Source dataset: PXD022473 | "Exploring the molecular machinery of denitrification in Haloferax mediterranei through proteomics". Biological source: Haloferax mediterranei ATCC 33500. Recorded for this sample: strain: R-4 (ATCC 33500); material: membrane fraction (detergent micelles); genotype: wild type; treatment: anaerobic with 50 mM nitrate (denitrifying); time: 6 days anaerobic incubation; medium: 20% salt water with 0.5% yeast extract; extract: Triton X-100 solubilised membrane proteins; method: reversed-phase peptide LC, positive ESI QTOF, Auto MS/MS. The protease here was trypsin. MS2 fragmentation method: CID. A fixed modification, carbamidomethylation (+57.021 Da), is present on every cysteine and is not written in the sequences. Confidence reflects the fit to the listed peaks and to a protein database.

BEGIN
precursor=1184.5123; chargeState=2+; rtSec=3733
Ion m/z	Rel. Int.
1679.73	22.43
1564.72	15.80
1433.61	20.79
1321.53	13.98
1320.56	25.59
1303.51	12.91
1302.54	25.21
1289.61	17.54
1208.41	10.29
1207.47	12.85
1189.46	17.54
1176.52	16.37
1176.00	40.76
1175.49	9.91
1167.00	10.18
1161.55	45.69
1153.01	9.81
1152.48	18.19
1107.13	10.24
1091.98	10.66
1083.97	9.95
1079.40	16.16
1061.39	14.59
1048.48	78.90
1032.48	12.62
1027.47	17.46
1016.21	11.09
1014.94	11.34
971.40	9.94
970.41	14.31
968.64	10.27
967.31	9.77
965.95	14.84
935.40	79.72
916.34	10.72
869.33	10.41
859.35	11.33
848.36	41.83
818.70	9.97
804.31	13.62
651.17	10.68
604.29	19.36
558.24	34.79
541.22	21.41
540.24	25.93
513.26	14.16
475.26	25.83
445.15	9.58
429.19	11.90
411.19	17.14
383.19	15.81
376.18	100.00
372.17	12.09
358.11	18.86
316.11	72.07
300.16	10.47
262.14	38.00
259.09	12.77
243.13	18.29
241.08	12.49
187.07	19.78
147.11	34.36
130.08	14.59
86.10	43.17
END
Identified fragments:
147.11: y1
262.14: y2
376.18: y3
475.26: y4
604.29: y5
848.36: y7
935.40: y8
1048.48: y9
1161.55: y10
1289.61: y11
1564.72: y13
1679.73: y14
970.41: y16^2
187.07: b2
316.11: b3
429.19: b4
558.24: b5
804.31: b7
1079.40: b9
1207.47: b10
1320.56: b11
1433.61: b12
130.08: y1-NH3
411.19: b4-H2O
540.24: b5-H2O
1061.39: b9-H2O
1189.46: b10-H2O
1302.54: b11-H2O
1303.51: b11-NH3
1175.49: precursor-H2O^2
1176.00: precursor-NH3^2
243.13: EI internal
300.16: GEI internal
86.10: immonium L/I
Peptide: EGEIEMDM[+15.9949]QQILSDEEVNDK
Posterior probability: 99%
Not ruled out: -
Monoisotopic mass: 2367.0094 Da
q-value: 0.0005
Measured neutral mass: 2367.010 Da